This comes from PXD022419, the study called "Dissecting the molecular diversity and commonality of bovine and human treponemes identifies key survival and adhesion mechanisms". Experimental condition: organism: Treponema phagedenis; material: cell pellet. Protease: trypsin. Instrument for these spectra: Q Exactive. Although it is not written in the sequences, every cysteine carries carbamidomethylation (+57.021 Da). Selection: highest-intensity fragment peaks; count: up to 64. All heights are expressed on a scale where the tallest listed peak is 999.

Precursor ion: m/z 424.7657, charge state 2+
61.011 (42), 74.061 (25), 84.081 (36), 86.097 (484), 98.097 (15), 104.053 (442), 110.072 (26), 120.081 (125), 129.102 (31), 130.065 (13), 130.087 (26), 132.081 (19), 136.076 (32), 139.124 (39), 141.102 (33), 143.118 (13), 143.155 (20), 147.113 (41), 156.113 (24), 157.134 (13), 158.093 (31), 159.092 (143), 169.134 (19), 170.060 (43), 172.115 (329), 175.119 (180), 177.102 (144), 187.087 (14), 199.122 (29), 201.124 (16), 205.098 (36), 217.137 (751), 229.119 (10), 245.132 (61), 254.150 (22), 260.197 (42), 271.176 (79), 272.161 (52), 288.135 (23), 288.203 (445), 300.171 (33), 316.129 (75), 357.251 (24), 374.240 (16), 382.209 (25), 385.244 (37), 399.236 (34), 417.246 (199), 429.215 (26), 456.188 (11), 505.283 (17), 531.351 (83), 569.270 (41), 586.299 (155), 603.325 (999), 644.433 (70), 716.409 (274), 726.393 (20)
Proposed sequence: GFISAIIK
How sure: tentative, 55%
Could also be: FGTLGILK - tentative, 40%
The evidence is split between these peptides.
Fragment annotation (best match): 147.113 is y1, 260.197 is y2, 531.351 is y5, 644.433 is y6, 205.098 is b2, 129.102 is y1-H2O, 130.087 is y1-NH3, 187.087 is b2-H2O, 300.171 is b3-H2O, 177.102 is a2, 84.081 is imm K-NH3, 86.097 is imm L/I, 120.081 is imm F